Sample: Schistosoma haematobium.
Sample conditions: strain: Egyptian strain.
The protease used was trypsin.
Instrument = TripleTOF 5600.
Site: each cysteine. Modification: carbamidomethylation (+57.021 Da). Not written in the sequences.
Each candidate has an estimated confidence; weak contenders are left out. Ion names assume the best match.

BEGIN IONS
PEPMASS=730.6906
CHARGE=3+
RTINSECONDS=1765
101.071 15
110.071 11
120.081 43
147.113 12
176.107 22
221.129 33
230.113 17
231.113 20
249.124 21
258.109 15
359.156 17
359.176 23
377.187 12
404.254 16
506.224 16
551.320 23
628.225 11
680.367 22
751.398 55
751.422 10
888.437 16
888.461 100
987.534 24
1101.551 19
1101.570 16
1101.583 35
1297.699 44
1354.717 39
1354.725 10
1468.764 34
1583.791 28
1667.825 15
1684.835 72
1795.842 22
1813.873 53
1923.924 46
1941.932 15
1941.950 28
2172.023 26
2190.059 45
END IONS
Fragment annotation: [(101.071, "imm(Q)"), (110.071, "imm(H)"), (120.081, "imm(F)"), (147.113, "y1"), (221.129, "a2"), (230.113, "TQ internal"), (231.113, "b2-H2O"), (249.124, "b2"), (258.109, "QE internal"), (359.156, "TQE internal"), (359.176, "b3-H2O"), (377.187, "b3"), (404.254, "y4"), (506.224, "b4"), (551.320, "y5"), (680.367, "y6"), (751.398, "y7"), (888.461, "y8"), (987.534, "y9"), (1101.570, "y10"), (1297.699, "y12"), (1354.717, "y13"), (1468.764, "y14"), (1583.791, "y15"), (1667.825, "y16-NH3"), (1684.835, "y16"), (1795.842, "y17-H2O"), (1813.873, "y17"), (1923.924, "y18-H2O"), (1941.932, "y18"), (2190.059, "precursor")]
Likeliest peptide: FTQETDNGPVNVHAEFSGLK, high
Modifications: none | Elemental formula: C96H144N26O33 | Calculated mass: 2189.0389 Da | Error: +5.0 ppm | Intensity explained: 84% | Backbone bonds with an ion: 15 of 19 | Measured neutral mass: 2189.050 Da